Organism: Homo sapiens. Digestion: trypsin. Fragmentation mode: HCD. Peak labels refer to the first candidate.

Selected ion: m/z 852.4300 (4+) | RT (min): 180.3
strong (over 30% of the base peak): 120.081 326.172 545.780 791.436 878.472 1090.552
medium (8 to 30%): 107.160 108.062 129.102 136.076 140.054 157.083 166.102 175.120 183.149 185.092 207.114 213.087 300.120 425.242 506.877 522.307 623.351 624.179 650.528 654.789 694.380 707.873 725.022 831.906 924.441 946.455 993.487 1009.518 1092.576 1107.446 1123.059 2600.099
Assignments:
| m/z | ion |
|---|---|
| 175.120 | y1 |
| 522.307 | y4 |
| 623.351 | y5 |
| 694.380 | y6 |
| 791.436 | y7 |
| 878.472 | y8 |
| 993.487 | y9 |
| 1090.552 | y10 |
| 545.780 | y10++ |
| 425.242 | b4 |
| 1009.518 | b18++ |
| 185.092 | internal-SP |
| 213.087 | internal-DP |
| 300.120 | internal-PDS |
| 326.172 | internal-PLD |
| 120.081 | imm(F) |
| 136.076 | imm(Y) |
Best match: VPLDPLIGKN[Deamidated]C[Carbamidomethyl]DKGQSFFIDAPDSPATLAYR 50%; alternatively VPLDPLIGKNC[Carbamidomethyl]DKGQ[Deamidated]SFFIDAPDSPATLAYR 30%; alternatively VPLDPLIGKNC[Carbamidomethyl]DKGQSFFIDAPDSPATLAYR isolated at M+1 5%
Organism: Homo sapiens